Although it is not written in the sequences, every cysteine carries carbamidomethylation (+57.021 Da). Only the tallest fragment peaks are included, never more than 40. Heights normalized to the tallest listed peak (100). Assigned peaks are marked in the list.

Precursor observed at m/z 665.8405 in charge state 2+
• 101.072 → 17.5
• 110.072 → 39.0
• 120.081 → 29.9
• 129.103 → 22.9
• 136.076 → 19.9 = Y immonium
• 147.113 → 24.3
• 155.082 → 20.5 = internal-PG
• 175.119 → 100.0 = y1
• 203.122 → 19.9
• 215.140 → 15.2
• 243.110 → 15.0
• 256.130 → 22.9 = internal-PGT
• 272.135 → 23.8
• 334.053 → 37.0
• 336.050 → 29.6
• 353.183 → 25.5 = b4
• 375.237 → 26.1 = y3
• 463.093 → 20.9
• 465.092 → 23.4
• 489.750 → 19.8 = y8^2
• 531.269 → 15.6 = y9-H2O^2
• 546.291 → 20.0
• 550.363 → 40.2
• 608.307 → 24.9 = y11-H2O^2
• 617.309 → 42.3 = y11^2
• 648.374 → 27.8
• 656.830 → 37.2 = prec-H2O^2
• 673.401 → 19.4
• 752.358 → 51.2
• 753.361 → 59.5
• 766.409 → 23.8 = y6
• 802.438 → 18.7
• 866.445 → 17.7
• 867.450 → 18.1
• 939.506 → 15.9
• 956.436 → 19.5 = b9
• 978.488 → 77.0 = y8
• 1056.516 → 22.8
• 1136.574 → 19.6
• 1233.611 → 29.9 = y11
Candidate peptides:
- PPGTPDYIDVTR, fairly confident
Chemical formula: C59H91N15O20; Calculated monoisotopic mass: 1329.6565 Da; Intensity explained: 44%; Backbone bonds with an ion: 5 of 11; Source protein: Titin (TTN, Q8WZ42); Location: 28784-28795; Measured neutral mass: 1329.666 Da; Specificity: one end was not made by the enzyme

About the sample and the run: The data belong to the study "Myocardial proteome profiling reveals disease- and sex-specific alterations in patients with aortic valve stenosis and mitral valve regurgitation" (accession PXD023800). Organism: Homo sapiens. Conditions of this sample: run type: pooled QC; method: Q Exactive HF-X, label-free data-dependent acquisition, unfractionated. Digestion: trypsin. Fragmentation type: HCD.